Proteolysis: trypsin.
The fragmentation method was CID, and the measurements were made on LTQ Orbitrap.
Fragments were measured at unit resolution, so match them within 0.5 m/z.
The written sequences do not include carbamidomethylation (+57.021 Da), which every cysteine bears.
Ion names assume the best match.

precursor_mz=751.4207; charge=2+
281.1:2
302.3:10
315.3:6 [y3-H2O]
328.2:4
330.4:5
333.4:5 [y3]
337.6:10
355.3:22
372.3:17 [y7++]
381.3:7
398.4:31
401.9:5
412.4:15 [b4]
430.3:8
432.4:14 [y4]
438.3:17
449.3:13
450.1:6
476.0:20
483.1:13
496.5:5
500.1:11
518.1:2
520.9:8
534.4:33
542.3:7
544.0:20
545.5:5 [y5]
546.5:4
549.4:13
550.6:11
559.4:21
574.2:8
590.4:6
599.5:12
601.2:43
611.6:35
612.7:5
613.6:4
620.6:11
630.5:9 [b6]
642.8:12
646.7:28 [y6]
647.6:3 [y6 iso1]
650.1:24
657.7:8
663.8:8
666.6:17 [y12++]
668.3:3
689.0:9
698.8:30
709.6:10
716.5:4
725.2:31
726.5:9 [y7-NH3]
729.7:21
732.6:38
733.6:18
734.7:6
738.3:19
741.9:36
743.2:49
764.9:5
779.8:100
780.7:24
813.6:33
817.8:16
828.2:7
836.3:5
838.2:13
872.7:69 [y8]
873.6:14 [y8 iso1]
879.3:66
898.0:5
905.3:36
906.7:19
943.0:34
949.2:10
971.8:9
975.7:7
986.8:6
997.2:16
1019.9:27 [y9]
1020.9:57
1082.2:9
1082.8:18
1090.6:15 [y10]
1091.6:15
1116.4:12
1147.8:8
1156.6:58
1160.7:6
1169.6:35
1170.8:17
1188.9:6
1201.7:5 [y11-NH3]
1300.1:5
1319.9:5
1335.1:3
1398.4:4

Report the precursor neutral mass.
1500.827 Da, i.e. (m/z − 1.00728) × 2.

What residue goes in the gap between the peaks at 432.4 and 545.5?
With a residue mass of 113.1, leucine or isoleucine (L/I) matches the gap of 113.1.

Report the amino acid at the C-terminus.
Residue: lysine (K).

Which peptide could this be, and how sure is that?
LGIQAFEPTLVEGK
Probability correct: 99%

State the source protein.
DNA-directed RNA polymerase subunit beta' (rpoC, A0ABF7QKW6, Rhizobium leguminosarum), residues 434 to 447.

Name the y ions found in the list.
y3, y4, y5, y6, y7, y8, y9, y10 and y12.